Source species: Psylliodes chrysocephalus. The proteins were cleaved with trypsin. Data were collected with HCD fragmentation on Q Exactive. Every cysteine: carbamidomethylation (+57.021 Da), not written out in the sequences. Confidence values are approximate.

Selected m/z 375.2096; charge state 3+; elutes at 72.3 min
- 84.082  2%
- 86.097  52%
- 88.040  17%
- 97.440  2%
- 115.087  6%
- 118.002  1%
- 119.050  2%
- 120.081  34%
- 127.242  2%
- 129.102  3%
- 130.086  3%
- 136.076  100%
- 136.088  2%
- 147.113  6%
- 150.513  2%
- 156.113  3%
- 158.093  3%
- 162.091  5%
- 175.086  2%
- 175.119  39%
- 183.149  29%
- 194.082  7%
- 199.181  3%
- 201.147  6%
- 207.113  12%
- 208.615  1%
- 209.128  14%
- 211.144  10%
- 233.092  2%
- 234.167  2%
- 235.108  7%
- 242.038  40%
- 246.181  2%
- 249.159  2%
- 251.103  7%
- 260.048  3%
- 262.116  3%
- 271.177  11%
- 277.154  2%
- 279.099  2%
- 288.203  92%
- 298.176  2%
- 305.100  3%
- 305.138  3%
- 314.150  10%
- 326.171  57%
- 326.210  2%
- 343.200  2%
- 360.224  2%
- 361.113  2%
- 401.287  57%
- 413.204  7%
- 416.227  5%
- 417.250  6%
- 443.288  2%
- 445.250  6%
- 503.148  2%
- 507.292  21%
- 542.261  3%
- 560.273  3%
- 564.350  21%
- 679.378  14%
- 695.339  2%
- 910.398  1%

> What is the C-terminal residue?
Arginine, R.

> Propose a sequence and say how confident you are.
  FSPIDYLLR (near certain, 99%)

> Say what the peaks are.
86.097: imm(L/I), 88.040: imm(D), 120.081: imm(F), 136.076: imm(Y), 158.093: y1-NH3, 175.119: y1, 183.149: int(PI-CO), 201.147: y3++, 207.113: a2, 211.144: int(PI), 235.108: b2, 249.159: int(YL-CO), 251.103: int(DY-CO), 271.177: y2-NH3, 277.154: int(YL), 279.099: int(DY), 288.203: y2, 298.176: int(SPI), 314.150: b3-H2O, 326.171: int(PID), 401.287: y3, 413.204: int(SPID), 542.261: b5-H2O, 560.273: b5, 564.350: y4, 679.378: y5

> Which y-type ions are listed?
y1, y2, y3, y4 and y5.

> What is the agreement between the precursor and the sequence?
Theoretical m/z 375.2097; mass error -0.3 ppm.

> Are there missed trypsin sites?
No missed cleavages.